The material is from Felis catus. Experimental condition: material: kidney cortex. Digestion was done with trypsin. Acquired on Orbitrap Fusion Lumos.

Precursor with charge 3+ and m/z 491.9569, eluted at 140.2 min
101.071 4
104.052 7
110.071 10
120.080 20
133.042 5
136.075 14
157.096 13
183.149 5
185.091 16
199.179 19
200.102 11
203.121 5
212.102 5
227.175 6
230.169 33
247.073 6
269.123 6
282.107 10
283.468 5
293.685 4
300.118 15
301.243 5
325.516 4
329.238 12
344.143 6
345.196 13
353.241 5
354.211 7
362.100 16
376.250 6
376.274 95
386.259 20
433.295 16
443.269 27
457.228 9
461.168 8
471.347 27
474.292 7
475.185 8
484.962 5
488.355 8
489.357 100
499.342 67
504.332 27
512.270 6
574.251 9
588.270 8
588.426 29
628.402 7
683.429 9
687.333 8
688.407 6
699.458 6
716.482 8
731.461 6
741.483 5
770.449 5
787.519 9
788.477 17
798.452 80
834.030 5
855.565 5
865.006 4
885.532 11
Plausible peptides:
#1 LIDDMVAQVLK[+229.1629] - 99%
Modified residues: a TMT 6/10/11-plex tag on K11 | Molecular formula: C63[13C]4H117N14[15N]O19S | Calculated monoisotopic mass: 1472.8475 Da | Intensity explained: 42% | Cleavages seen: 8 of 10 | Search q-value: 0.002 | Protein match: Isocitrate dehydrogenase [NADP] (IDH2, A0ABI7YM89) | Position in protein: 289-299 | Taxon: Felis catus | Neutral mass: 1472.849 Da | Stretches of unproven order: none
Peaks accounted for: immonium Q at 101.07, immonium M at 104.05, a(2) at 199.18, b(2) at 227.18, cleaved tag at 230.17, int(IDD) at 344.14, int(DDM) at 362.10, y(1) at 376.27, b(4) at 457.23, int(DDMV) at 461.17, y(2)-H2O at 471.35, int(IDDM) at 475.19, y(2) at 489.36, b(5) at 588.27, y(3) at 588.43, b(6) at 687.33, y(4)-NH3 at 699.46, y(4) at 716.48, y(5) at 787.52